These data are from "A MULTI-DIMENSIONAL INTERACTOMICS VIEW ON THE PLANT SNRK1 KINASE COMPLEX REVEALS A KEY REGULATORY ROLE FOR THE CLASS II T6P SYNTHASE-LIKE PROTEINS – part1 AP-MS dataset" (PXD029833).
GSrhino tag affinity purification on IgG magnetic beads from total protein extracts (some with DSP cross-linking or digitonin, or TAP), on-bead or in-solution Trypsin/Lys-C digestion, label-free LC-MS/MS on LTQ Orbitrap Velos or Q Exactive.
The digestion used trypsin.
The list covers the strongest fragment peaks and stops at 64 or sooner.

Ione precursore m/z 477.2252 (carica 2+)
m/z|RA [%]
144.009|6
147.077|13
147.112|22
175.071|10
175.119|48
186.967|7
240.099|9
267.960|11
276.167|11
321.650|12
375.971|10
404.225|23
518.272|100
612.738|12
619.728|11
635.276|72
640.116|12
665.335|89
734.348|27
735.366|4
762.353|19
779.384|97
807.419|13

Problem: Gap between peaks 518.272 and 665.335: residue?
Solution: The residue matching the gap of 147.063 is phenylalanine (F), residue mass 147.068.

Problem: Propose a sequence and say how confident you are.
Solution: SSNFNTQR - 99%

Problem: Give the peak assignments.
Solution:
ion	m/z
a2	147.08
b2	175.07
y1	175.12
y3	404.23
y4	518.27
y5	665.34
y6-NH3	762.35
y6	779.38

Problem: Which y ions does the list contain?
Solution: y1, y3, y4, y5 and y6.

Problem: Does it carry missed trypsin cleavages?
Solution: No.